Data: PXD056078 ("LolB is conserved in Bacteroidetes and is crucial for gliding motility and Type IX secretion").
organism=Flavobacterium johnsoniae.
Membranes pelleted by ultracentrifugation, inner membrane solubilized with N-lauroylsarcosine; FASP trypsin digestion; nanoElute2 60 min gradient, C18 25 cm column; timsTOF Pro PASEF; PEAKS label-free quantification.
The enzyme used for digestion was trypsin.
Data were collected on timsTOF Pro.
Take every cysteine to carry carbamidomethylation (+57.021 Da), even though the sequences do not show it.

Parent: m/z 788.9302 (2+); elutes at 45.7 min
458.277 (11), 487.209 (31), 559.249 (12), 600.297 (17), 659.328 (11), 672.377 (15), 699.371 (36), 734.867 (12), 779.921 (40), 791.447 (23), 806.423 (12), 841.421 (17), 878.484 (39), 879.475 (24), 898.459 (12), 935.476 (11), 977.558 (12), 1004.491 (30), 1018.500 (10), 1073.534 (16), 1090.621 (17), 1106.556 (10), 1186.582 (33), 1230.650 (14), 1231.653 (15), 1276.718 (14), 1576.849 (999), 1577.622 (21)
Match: DGKGEIVSGMVLMLK (confidence 0.99)
Mods: none | Bond coverage: 7 of 14 | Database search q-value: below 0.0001 | Observed mass: 1575.846 Da | Order not shown by the fragments: D1-K3, G4-E5, G9-V11, L12-M13, L14-K15
Annotation: 791.45 (y7); 878.48 (y8 +S); 977.56 (y9 +V); 1090.62 (y10 +I); 1276.72 (y12 +GE); 487.21 (b5); 600.30 (b6 +I); 699.37 (b7 +V); 1073.53 (b11); 659.33 (b13^2 +LM); 779.92 (precursor-18^2); 1576.85 (precursor)